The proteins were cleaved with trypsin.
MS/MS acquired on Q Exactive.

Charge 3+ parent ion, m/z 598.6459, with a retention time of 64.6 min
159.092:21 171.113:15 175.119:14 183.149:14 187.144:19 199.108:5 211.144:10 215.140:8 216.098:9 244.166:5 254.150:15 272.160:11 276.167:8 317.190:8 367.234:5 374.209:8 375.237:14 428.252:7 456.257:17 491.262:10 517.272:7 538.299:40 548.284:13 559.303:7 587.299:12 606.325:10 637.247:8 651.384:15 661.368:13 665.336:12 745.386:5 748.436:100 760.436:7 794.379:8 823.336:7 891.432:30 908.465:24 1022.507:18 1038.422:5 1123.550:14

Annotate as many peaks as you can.
y1 +R at 175.119 | y2 +T at 276.167 | y3 +V at 375.237 | y4 +Y at 538.299 | y5 +L at 651.384 | y6 +P at 748.436 | y7 +C(cam) at 908.465 | y8 +N at 1022.507 | y9 +T at 1123.550 | b2 +AV at 171.113 | b3 +T at 272.160 | y5-H2O²⁺ at 317.190 | y7-NH3 at 891.432 | b3-H2O at 254.150 | b4-H2O at 367.234 | a3 at 244.166 | internal-PL-CO at 183.149 | internal-TI-CO at 187.144 | internal-PL at 211.144 | internal-TI at 215.140 | internal-SQ at 216.098 | internal-PLY at 374.209

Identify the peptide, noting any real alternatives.
AVTIASQTNC(cam)PLYVTR - 0.99

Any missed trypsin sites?
None present.